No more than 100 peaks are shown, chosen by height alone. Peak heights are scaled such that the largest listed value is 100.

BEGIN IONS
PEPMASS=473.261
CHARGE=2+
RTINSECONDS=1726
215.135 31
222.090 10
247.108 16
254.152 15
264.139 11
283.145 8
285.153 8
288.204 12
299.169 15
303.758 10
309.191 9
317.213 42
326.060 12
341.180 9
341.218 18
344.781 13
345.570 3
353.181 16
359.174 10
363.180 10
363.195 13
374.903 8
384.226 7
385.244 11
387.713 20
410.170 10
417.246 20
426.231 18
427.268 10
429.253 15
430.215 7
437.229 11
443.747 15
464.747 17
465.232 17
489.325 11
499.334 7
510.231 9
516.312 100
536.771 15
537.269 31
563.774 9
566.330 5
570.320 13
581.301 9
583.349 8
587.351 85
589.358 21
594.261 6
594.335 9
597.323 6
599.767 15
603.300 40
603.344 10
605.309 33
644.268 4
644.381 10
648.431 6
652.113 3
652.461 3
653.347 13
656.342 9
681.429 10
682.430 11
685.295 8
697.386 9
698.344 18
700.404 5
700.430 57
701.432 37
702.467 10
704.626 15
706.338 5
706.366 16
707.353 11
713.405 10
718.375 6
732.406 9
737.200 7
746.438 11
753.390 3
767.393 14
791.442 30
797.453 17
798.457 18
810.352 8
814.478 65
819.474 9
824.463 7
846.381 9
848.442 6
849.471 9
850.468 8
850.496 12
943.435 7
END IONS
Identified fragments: 317.213 y3 | 516.312 y5 | 587.351 y6 | 700.430 y7 | 814.478 y8 | 359.174 b3 | 430.215 b4 | 427.268 y4-H2O | 570.320 y6-NH3 | 797.453 y8-NH3 | 464.747 parent-NH3++ | 299.169 int. NLA | 384.226 int. LAAQ | 701.432 y7 iso1 | 798.457 y8-NH3 iso1
Call: MNLAAQLGK (99%)
Monoisotopic mass: 944.5113 Da
Bonds covered: 5 of 8
Protein: Toxin ParE3 (parE3, Q9A4S4)
Taxon: Caulobacter vibrioides

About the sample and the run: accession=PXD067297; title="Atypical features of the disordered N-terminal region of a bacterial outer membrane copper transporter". The origin of the sample is Caulobacter vibrioides NA1000. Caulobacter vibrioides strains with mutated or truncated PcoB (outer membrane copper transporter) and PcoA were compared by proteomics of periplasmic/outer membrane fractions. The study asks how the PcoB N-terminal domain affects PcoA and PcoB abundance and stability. Digest: trypsin. The data come from timsTOF Pro.